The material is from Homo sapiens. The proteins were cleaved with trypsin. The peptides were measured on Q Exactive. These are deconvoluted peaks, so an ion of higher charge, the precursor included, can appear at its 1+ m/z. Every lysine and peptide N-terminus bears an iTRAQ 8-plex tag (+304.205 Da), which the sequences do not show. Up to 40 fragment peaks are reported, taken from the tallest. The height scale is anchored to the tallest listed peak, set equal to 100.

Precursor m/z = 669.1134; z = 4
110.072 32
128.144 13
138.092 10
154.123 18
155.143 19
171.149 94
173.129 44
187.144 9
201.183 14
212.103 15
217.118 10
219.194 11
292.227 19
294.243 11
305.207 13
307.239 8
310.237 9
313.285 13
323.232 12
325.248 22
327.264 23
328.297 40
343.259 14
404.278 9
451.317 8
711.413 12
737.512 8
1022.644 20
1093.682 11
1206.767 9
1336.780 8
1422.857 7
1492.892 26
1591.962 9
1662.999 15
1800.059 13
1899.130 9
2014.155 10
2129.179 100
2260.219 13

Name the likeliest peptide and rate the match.
#1 KVADALTNAVAHVDDMPNAL, probability 99%

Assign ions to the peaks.
imm. H (110.072) | b1 (737.512) | b4 (1022.644) | b5 (1093.682) | b6 (1206.767) | b9 (1492.892) | b10 (1591.962) | b11 (1662.999) | b12 (1800.059) | b13 (1899.130) | b14 (2014.155) | b15 (2129.179) | b16 (2260.219)